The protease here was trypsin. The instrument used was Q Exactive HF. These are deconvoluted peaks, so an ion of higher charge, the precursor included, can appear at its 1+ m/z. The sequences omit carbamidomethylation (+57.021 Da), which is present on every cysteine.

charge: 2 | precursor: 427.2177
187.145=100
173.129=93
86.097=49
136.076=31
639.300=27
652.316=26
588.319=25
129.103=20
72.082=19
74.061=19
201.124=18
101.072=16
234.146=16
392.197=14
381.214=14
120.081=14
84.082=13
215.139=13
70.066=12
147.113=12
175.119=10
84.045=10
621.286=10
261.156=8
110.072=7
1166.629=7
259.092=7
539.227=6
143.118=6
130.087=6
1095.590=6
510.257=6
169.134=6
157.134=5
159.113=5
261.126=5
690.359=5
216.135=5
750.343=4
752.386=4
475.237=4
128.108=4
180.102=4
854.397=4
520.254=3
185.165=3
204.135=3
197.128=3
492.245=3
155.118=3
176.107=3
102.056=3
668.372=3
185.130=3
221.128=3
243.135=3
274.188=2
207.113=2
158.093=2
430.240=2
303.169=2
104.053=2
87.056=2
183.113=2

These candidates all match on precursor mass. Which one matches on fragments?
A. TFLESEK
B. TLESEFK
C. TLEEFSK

Option C. The b and y ion matches total 2 for A, 5 for B and 7 for C.

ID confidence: very high, 99%
Peak labels: {"187.145": "a2", "86.097": "imm L/I", "639.300": "y5", "129.103": "y1-H2O", "74.061": "a1", "234.146": "y2", "381.214": "y3", "120.081": "imm F", "84.082": "imm K-NH3", "215.139": "b2", "147.113": "y1", "84.045": "imm E-H2O", "621.286": "y5-H2O", "259.092": "int. EE", "130.087": "y1-NH3", "510.257": "y4", "216.135": "y2-H2O", "752.386": "y6", "197.128": "b2-H2O", "492.245": "y4-H2O", "102.056": "imm E", "243.135": "int. LE"}